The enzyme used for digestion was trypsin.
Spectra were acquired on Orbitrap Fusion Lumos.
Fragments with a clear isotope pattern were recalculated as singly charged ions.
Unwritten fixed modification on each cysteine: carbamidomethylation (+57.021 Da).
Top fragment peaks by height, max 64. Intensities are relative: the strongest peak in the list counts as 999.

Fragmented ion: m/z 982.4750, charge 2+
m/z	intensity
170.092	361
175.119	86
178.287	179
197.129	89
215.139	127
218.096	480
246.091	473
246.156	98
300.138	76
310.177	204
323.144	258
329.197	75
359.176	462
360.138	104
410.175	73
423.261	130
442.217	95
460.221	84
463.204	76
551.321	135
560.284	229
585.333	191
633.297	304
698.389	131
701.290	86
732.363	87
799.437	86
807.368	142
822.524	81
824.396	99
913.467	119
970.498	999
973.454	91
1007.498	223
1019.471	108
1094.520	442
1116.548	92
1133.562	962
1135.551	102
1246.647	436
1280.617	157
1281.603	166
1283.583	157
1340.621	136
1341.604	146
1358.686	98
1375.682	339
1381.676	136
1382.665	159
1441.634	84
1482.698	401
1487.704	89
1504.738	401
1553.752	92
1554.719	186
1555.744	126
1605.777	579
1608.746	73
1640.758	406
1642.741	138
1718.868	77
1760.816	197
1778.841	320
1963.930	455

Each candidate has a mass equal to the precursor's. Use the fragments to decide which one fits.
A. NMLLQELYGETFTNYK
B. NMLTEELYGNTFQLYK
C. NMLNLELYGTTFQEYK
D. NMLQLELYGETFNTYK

Option B.

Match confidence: confident
Matched peaks: {"int. LT-H2O": 197.129, "int. LT": 215.139, "a2": 218.096, "b2": 246.091, "y2": 310.177, "b3": 359.176, "int. TEE": 360.138, "y3": 423.261, "b4-H2O": 442.217, "b4": 460.221, "y4": 551.321, "y5": 698.389, "b6-NH3": 701.290, "y6": 799.437, "y7": 913.467, "y8": 970.498, "y9-NH3": 1116.548, "y9": 1133.562, "y10": 1246.647, "y11": 1375.682, "y12-NH3": 1487.704, "y12": 1504.738, "y13": 1605.777, "y14": 1718.868}